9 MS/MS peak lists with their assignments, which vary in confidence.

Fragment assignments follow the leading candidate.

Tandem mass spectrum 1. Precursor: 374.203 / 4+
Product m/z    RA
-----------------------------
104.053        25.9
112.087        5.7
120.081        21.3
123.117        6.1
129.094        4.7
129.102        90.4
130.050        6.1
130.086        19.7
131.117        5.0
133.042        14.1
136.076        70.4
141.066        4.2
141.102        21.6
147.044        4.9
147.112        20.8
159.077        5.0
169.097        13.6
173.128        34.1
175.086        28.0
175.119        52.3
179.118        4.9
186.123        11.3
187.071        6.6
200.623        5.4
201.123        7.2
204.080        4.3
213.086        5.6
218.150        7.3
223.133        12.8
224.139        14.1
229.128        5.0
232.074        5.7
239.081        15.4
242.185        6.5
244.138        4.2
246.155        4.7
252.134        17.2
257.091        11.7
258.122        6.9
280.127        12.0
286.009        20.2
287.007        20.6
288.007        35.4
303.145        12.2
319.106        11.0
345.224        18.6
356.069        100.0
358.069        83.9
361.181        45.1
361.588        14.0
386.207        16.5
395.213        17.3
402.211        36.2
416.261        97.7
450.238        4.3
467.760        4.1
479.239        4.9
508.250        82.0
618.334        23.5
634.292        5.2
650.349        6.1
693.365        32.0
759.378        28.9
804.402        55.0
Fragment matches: [(508.250, "y4"), (804.402, "y6-NH3"), (175.119, "y1"), (361.181, "y3"), (402.211, "b3"), (693.365, "y5"), (120.081, "imm(F)"), (133.042, "imm(C(cam))"), (319.106, "internal-C(cam)AS"), (242.185, "b2"), (112.087, "imm(R-NH3)"), (467.760, "y7 2+")]
Assignment: LKC(cam)ASLQK(cam)FGER
Confidence in the match: 75%

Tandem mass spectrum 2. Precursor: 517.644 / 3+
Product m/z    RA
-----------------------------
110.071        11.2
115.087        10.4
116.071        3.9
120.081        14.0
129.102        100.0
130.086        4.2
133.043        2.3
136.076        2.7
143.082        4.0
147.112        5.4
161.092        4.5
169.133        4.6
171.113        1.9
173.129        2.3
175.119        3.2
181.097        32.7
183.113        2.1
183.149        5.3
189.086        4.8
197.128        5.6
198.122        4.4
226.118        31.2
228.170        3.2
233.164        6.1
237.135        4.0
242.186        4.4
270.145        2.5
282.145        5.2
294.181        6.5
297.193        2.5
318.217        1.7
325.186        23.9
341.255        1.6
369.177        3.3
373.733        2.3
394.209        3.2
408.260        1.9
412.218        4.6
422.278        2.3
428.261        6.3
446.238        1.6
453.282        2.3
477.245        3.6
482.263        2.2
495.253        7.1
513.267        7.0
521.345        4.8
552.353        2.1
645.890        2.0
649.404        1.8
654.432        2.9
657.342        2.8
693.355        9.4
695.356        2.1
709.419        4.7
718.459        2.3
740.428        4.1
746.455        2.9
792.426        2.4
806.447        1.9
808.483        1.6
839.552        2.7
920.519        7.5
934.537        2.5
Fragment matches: [(120.081, "imm(F)"), (110.071, "imm(H)"), (428.261, "y4"), (233.164, "a2"), (175.119, "y1"), (654.432, "y6"), (839.552, "y7"), (695.356, "b6-NH3"), (645.890, "y11 2+")]
Assignment: IFTVNHK(cam)LLPVGR
Confidence in the match: 35%

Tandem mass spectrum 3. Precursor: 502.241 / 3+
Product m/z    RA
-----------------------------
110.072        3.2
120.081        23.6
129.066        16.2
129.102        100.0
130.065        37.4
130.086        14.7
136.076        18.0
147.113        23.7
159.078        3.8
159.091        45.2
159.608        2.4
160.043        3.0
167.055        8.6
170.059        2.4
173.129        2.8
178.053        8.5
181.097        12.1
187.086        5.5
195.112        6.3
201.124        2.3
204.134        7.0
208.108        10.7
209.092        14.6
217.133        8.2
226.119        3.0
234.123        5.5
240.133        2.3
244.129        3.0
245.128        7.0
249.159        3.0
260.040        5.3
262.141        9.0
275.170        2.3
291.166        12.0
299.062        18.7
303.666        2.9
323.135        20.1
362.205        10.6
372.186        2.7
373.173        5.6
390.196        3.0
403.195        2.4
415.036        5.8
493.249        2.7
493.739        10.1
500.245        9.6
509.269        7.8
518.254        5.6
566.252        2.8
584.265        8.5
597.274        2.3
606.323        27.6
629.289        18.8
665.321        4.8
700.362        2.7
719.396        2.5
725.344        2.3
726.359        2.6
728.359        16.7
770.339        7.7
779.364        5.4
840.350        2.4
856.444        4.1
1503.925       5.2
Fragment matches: [(129.102, "y1-H2O"), (159.091, "imm(W)"), (606.323, "y6"), (147.113, "y1"), (120.081, "imm(F)"), (130.086, "y1-NH3"), (291.166, "y3"), (362.205, "y4"), (584.265, "b6"), (509.269, "y5"), (770.339, "b7"), (204.134, "y2"), (303.666, "y6 2+"), (566.252, "b6-H2O"), (403.195, "internal-PFAS")]
Assignment: KAAD(-h2o)DTWEPFASGK
Confidence in the match: 35%
Could also be: KAADD(-h2o)TWEPFASGK, probability 35%; KAADDT(-h2o)WEPFASGK, probability 15%
Same sequence; the site is what is uncertain.

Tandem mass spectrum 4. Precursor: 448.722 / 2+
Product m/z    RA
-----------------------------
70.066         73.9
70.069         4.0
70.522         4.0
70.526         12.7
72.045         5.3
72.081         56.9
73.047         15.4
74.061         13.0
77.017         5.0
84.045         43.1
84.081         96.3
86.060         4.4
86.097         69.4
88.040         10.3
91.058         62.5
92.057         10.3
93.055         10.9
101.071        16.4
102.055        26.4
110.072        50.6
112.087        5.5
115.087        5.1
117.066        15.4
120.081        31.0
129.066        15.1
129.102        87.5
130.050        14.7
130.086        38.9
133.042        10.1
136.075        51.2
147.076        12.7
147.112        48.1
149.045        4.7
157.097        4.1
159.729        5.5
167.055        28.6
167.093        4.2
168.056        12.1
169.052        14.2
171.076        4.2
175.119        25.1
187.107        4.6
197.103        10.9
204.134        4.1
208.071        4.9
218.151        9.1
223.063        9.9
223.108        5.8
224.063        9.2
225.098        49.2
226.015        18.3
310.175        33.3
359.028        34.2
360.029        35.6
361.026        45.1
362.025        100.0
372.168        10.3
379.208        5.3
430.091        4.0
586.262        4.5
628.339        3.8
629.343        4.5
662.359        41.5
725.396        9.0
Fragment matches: [(84.081, "imm(K-NH3)"), (129.102, "y1-H2O"), (72.081, "imm(V)"), (136.075, "imm(Y)"), (110.072, "imm(H)"), (225.098, "b2"), (147.112, "y1"), (130.086, "y1-NH3"), (310.175, "y2"), (120.081, "imm(F)"), (197.103, "a2"), (372.168, "b3"), (88.040, "imm(D)"), (586.262, "b5")]
Assignment: SHFVDYK with an M+1 precursor
Confidence in the match: 90%

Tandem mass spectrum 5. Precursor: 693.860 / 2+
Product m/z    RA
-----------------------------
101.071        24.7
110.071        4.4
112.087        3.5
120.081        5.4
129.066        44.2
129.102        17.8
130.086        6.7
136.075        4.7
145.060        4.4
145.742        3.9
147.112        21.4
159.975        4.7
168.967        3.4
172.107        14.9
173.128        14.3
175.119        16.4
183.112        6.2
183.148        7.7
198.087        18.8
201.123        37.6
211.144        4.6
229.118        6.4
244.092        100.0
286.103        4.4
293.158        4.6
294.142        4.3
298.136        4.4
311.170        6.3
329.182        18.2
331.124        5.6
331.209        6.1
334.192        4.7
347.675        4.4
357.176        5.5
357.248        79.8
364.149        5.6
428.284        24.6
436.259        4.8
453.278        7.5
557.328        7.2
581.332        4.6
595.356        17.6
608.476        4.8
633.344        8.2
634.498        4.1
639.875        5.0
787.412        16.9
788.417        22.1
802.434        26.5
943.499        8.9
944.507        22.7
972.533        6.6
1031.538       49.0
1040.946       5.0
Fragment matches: [(244.092, "b3"), (357.248, "y3"), (129.066, "b2"), (201.123, "internal-LS"), (101.071, "a2"), (428.284, "y4"), (147.112, "y1"), (329.182, "a4"), (129.102, "y1-H2O"), (787.412, "y7"), (173.128, "internal-LS-CO"), (943.499, "y9"), (183.148, "internal-PL-CO"), (557.328, "y5"), (130.086, "y1-NH3"), (229.118, "internal-DL"), (183.112, "internal-LS-H2O"), (357.176, "b4"), (211.144, "internal-PL"), (145.060, "internal-SG")]
Assignment: GADLSGVTEEAPLK
Confidence in the match: 99%

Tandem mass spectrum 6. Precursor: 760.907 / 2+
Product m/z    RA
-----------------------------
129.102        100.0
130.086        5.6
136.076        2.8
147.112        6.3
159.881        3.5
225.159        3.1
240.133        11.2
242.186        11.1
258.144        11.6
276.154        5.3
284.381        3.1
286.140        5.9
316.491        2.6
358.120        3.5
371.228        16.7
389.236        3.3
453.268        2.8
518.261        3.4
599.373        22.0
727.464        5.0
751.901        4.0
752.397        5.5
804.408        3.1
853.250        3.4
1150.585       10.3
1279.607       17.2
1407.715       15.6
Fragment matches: [(129.102, "y1-H2O"), (371.228, "b3"), (1407.715, "y12"), (242.186, "b2"), (1150.585, "y10"), (147.112, "y1"), (130.086, "y1-NH3"), (752.397, "precursor-NH3 2+"), (751.901, "precursor-H2O 2+"), (225.159, "b2-NH3")]
Assignment: LKEAPNISREVVK, carrying a calcium ion in place of two protons (+37.947 Da) at an undetermined site
Confidence in the match: 40%
Could also be: LKEFGNTLEDKAR, probability 5%
More than one sequence is compatible with the scan.

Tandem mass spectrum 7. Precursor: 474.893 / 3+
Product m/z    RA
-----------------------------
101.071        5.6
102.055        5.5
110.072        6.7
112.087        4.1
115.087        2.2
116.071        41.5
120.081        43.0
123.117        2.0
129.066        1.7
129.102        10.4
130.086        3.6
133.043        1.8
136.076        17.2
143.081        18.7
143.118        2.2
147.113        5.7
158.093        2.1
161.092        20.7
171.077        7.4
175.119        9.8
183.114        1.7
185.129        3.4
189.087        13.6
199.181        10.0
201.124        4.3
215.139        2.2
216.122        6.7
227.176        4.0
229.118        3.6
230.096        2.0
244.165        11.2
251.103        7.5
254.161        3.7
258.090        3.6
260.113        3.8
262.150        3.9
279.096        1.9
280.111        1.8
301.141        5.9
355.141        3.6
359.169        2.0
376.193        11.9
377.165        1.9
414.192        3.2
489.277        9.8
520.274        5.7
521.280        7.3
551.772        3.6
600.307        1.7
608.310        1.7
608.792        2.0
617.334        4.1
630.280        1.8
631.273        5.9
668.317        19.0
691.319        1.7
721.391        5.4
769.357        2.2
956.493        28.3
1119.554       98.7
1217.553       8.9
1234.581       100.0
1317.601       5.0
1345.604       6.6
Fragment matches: nothing assigned
Assignment: none found

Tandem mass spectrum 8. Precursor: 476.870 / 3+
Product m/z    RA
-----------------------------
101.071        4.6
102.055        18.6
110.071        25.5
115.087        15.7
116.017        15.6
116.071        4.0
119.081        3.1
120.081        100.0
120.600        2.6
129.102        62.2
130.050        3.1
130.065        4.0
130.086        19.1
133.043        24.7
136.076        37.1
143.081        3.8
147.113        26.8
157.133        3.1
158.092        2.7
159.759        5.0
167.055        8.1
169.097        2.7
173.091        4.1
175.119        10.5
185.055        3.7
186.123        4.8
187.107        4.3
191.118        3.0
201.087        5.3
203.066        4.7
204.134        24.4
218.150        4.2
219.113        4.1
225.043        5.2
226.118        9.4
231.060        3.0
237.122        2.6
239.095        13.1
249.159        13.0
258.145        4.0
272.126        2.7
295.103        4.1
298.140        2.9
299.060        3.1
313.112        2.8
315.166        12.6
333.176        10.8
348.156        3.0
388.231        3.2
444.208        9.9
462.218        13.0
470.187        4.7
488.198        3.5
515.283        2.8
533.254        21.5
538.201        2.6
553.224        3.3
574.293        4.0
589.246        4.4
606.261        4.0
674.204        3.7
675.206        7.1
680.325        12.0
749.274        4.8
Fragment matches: [(120.081, "imm(F)"), (129.102, "y1-H2O"), (147.113, "y1"), (133.043, "imm(C(cam))"), (204.134, "y2"), (533.254, "y5"), (130.086, "y1-NH3"), (102.055, "imm(E)"), (462.218, "y4"), (315.166, "y3-H2O"), (680.325, "y6"), (333.176, "y3"), (444.208, "y4-H2O"), (201.087, "internal-AE"), (749.274, "b6"), (186.123, "y2-H2O"), (470.187, "b4-H2O"), (203.066, "a2"), (589.246, "b5"), (187.107, "y2-NH3"), (173.091, "internal-AE-CO"), (219.113, "internal-FA"), (258.145, "internal-KE"), (488.198, "b4"), (348.156, "internal-FAE"), (231.060, "b2"), (191.118, "internal-FA-CO")]
Assignment: DDKETC(cam)FAEEGK
Confidence in the match: 99%

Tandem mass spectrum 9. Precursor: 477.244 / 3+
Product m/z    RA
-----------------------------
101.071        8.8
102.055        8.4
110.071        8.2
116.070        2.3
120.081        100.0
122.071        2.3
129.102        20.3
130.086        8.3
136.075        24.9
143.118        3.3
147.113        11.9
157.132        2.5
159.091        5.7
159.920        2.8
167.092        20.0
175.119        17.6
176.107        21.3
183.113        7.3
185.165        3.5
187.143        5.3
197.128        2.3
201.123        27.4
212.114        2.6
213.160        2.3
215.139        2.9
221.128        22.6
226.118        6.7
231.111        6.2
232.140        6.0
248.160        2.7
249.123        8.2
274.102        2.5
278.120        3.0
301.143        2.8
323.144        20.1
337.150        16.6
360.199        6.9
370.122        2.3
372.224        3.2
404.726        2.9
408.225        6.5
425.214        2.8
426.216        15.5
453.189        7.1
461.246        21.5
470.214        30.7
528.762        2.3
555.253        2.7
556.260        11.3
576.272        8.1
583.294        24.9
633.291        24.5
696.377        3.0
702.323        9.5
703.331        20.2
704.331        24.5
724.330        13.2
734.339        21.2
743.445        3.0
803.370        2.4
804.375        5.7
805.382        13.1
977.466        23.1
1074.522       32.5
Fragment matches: [(120.081, "imm(F)"), (470.214, "b3"), (583.294, "b4"), (633.291, "y6"), (461.246, "y4"), (734.339, "y7"), (323.144, "b2"), (167.092, "a1"), (175.119, "y1"), (101.071, "imm(Q)"), (110.071, "imm(H)"), (576.272, "y5"), (453.189, "b3-NH3"), (360.199, "y3"), (232.140, "y2"), (187.143, "internal-LT-CO"), (696.377, "b5"), (215.139, "internal-LT"), (274.102, "internal-TGD"), (197.128, "internal-LT-H2O")]
Assignment: (cam)-HQFLLTGDTQGR
Confidence in the match: 55%
Could also be: H(cam)QFLLTGDTQGR, probability 20%
Same sequence; the site is what is uncertain.

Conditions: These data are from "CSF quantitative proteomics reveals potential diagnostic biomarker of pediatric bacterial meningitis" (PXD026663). The sample was taken from Homo sapiens. Proteolytic enzyme: trypsin. The peptides were measured on Q Exactive. Peaks come from MaxQuant's processed lists, in which most multiply charged fragments are given as 1+.